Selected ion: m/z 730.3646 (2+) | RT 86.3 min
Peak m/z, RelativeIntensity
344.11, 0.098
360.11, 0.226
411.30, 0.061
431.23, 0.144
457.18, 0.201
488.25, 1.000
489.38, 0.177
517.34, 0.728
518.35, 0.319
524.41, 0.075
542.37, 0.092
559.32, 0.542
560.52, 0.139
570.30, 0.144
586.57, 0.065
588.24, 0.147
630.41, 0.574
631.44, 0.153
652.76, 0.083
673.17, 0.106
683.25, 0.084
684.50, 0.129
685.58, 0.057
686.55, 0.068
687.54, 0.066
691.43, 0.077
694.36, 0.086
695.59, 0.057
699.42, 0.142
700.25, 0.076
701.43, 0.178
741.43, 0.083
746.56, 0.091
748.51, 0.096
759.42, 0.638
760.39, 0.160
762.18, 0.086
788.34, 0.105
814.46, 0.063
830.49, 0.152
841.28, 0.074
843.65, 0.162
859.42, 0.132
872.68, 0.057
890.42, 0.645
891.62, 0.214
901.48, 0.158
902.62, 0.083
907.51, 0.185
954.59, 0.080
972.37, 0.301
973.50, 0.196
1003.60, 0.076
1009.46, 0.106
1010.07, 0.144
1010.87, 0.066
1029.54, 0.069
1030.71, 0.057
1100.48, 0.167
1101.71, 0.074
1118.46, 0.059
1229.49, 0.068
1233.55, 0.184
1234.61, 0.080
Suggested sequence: LIDDLMEAAGAGAGR (almost certain, 99%)
Modifications: none
Chemical formula: C60H102N18O22S
Monoisotopic mass: 1458.7137 Da
Precursor mass error: +0.7 ppm
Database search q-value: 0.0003
Protein match: Glycosyltransferase (CAMPLR22A2D_LOCUS559, A0A7H4LBH9)
Protein positions: 472-486
Stretches of unproven order: G12-R15
What each peak is:
360.11  y(4)
431.23  y(5) +A
488.25  y(6) +G
559.32  y(7) +A
630.41  y(8) +A
759.42  y(9) +E
890.42  y(10) +M
1003.60  y(11) +L
1118.46  y(12) +D
1233.55  y(13) +D
457.18  b(4)
570.30  b(5) +L
701.43  b(6) +M
830.49  b(7) +E
901.48  b(8) +A
972.37  b(9) +A
1029.54  b(10) +G
1100.48  b(11) +A
683.25  b(6)-H2O
489.38  y(6) isotope
631.44  y(8) isotope
760.39  y(9) isotope
902.62  b(8) isotope
973.50  b(9) isotope
1030.71  b(10) isotope
1234.61  y(13) isotope

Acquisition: The study covers Triticum aestivum and [Pennisetum] glaucum subsp. monodii. Protease: trypsin. MS2 spectra: CID, acquired on LTQ Orbitrap Elite. Low-resolution MS/MS; allow 0.5 m/z on fragment masses.